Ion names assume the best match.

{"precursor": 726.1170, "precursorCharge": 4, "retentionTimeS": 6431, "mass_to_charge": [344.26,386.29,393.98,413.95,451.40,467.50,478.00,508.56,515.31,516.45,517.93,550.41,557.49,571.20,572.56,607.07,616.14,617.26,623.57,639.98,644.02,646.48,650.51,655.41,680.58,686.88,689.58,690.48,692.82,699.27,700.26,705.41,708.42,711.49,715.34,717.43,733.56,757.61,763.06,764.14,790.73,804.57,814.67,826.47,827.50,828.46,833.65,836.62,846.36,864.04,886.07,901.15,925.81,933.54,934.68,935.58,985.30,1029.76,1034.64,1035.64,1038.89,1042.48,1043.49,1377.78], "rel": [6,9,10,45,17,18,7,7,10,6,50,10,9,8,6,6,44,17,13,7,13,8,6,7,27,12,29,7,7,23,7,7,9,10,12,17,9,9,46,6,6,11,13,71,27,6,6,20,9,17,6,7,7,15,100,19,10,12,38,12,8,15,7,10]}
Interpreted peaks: 386.29 -> y3, 515.31 -> y4, 616.14 -> y5, 826.47 -> y7, 413.95 -> y7 2+, 478.00 -> y8 2+, 763.06 -> y14 2+, 836.62 -> y15 2+, 886.07 -> y16 2+, 934.68 -> y17 2+, 985.30 -> y18 2+, 646.48 -> b3, 733.56 -> b4, 804.57 -> b5, 933.54 -> b6, 467.50 -> b6 2+, 1034.64 -> b7, 517.93 -> b7 2+, 1377.78 -> b10, 689.58 -> b10 2+, 1038.89 -> b17 2+, 711.49 -> y6-H2O, 715.34 -> b4-H2O, 757.61 -> b12-H2O 2+, 901.15 -> b15-H2O 2+, 1029.76 -> b17-H2O 2+, 617.26 -> y5 isotope, 827.50 -> y7 isotope, 1035.64 -> b7 isotope
Match: (+304.21)-LDLSAETPVFPGN(+0.98)GDEQPLTENPR
Confidence: 0.85
Mass error: +0.8 ppm | Intensity explained: 65% | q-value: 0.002 | Source protein: Pro-opiomelanocortin (Pomc, P01194) | Position in protein: 52-75 | Protein's organism: Rattus norvegicus | Order not fixed by the main ion series: L1-L3, P11-E16, P18-L19, N22-R24

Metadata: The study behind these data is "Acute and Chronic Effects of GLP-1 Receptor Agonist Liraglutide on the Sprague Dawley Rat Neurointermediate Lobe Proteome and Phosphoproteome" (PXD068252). Sample from Rattus norvegicus. Sample details: material: neurointermediate lobe of pituitary; strain: Sprague Dawley; fraction: 10. Digestion protease: trypsin. Mass spectrometer: Orbitrap Fusion Lumos. Fragmentation method: CID. Fragment tolerance: 0.5 m/z.